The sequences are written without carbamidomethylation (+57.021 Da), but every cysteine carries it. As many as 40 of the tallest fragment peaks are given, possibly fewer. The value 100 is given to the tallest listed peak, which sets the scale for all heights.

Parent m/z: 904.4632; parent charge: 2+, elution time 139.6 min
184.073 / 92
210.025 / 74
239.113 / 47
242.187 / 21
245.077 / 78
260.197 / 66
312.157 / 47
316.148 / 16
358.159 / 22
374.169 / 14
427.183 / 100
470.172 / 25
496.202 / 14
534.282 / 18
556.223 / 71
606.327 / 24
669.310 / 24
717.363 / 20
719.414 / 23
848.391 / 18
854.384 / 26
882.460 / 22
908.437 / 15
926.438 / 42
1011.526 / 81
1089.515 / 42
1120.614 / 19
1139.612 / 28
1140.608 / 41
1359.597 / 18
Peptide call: [Gln->pyro-Glu]-QSIDELKEYICSVIK, confident, 99%
Modifications: cyclisation to pyroglutamate on the N-terminus; Elemental formula: C80H130N18O27S; Calculated mass: 1806.9074 Da; Precursor mass error: +2.5 ppm; Intensity explained: 61%; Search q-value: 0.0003; Taxon: Salmo salar
Peak assignments:
- y2, 260.197
- y5, 606.327
- y6, 719.414
- y8, 1011.526
- y9, 1139.612
- b3, 312.157
- b4, 427.183
- b5, 556.223
- b6, 669.310
- b8, 926.438
- b9, 1089.515
- y2-18, 242.187
- b8-18, 908.437
- internal-DE, 245.077
- internal-SID, 316.148
- internal-IDE, 358.159

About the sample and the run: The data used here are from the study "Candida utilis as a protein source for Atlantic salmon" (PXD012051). Taxonomy: Salmo salar. Proteolysis was carried out with trypsin. Spectra were acquired on Q Exactive.